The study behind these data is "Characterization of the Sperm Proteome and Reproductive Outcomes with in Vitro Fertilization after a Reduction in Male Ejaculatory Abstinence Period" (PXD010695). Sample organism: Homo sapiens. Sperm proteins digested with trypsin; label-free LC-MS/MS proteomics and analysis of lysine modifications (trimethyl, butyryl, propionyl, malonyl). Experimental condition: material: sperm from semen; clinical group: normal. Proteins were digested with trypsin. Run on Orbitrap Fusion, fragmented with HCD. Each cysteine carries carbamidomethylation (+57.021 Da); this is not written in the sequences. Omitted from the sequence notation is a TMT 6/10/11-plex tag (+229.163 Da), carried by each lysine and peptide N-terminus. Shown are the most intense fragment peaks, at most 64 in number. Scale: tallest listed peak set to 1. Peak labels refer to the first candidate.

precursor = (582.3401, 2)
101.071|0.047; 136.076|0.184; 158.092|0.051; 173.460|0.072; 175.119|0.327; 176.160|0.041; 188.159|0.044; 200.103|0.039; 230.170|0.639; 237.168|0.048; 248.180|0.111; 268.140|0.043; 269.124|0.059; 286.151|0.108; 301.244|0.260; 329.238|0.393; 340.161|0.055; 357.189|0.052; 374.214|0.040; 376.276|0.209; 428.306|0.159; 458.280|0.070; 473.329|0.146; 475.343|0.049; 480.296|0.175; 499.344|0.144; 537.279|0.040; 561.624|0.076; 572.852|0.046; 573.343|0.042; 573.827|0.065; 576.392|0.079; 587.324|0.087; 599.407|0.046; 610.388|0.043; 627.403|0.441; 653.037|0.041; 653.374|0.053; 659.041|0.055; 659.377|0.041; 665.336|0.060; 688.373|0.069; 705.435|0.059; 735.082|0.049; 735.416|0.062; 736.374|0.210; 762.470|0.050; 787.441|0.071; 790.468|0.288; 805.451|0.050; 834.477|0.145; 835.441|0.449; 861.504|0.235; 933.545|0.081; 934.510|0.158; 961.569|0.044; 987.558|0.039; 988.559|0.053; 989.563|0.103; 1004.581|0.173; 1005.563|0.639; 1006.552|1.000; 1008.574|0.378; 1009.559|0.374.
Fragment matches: 230.170 = cleaved tag, 835.441 = y7, 627.403 = b4, 329.238 = b1, 175.119 = y1, 790.468 = b5, 301.244 = a1, 861.504 = b6, 736.374 = y6, 136.076 = immonium Y, 428.306 = b2, 499.344 = b3, 286.151 = y2-NH3, 989.563 = b7, 573.827 = p-NH3(2+), 665.336 = y5, 357.189 = y3-NH3, 158.092 = y1-NH3, 762.470 = a5, 101.071 = immonium Q, 599.407 = a4, 961.569 = a7, 537.279 = y4, 374.214 = y3
Proposed sequence: VVAQYAQR
Assignment confidence: 99%
Modified residues: only the fixed ones; Chemical formula: C49[13C]4H87N14[15N]O14; Monoisotopic mass: 1162.6661 Da; Mass error: -0.4 ppm; Share of listed intensity explained: 46%; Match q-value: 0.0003; Protein match: Superkiller complex protein 3 (SKIC3, Q6PGP7); Location: 1202-1209; Protein's organism: Homo sapiens; Measured neutral mass: 1162.666 Da; Stretches of unproven order: none